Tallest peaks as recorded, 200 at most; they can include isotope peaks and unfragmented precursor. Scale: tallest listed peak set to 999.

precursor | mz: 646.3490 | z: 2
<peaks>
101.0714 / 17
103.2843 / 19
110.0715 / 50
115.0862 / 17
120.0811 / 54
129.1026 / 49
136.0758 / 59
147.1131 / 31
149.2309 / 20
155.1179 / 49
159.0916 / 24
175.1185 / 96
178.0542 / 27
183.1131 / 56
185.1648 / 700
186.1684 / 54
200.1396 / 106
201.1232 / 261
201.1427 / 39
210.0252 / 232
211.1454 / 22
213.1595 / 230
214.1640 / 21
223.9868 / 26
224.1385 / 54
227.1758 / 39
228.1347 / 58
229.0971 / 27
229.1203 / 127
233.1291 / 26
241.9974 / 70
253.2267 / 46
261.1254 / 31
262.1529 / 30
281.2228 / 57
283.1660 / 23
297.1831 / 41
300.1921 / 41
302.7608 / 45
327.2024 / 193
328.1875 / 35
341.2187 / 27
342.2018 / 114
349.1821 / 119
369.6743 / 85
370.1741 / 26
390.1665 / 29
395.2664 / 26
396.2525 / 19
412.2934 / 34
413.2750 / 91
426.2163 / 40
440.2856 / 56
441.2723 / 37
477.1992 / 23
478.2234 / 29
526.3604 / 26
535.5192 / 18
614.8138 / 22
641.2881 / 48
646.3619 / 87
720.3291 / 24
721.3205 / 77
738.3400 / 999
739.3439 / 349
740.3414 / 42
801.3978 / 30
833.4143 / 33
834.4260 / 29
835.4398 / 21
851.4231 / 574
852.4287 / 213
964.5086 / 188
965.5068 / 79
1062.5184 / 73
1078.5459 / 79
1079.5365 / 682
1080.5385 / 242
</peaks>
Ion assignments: imm(Y) (136.0758), y1 (175.1185), a2 (185.1648), a2 M+1 (186.1684), int. N[Deamidated]I-CO (201.1232), int. LP (211.1454), b2 (213.1595), b2 M+1 (214.1640), int. IL (227.1758), int. N[Deamidated]I (229.1203), int. PY-CO (233.1291), int. PY (261.1254), y2 (262.1529), a3 (300.1921), b3 (328.1875), int. N[Deamidated]IL (342.2018), y3 (349.1821), y6++ (369.6743), y6++ M+1 (370.1741), int. PYE (390.1665), a4 (413.2750), y7++ (426.2163), b4 (441.2723), int. PYES (477.1992), y4 (478.2234), y5 (641.2881), y6-H2O (720.3291), y6-NH3 (721.3205), y6 (738.3400), y6 M+1 (739.3439), y6 M+2 (740.3414), y7-H2O (833.4143), y7 (851.4231), y7 M+1 (852.4287), y8 (964.5086), y8 M+1 (965.5068), y9-NH3 (1062.5184), y9 (1079.5365), y9 M+1 (1080.5385)
Possible sequences: {"LVN[Deamidated]ILPYESSR": "almost certain"}
Molecular formula: C58H94N14O19; Mass error: +1.1 ppm; Intensity explained: 76%; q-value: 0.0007

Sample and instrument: Species in the dataset: Mus musculus and Rattus norvegicus. Multi-epitope affinity purifications with many antibodies against synaptic proteins, using solubilized mouse brain membranes, were analysed by label-free MS to map trans-synaptic protein networks; IgG and target-knockout APs serve as negative controls. Knockdown of the tetraspanin T178B in cultured neurons tested its role in the Neurexin-T178-PTPR core module. The proteins were cleaved with trypsin.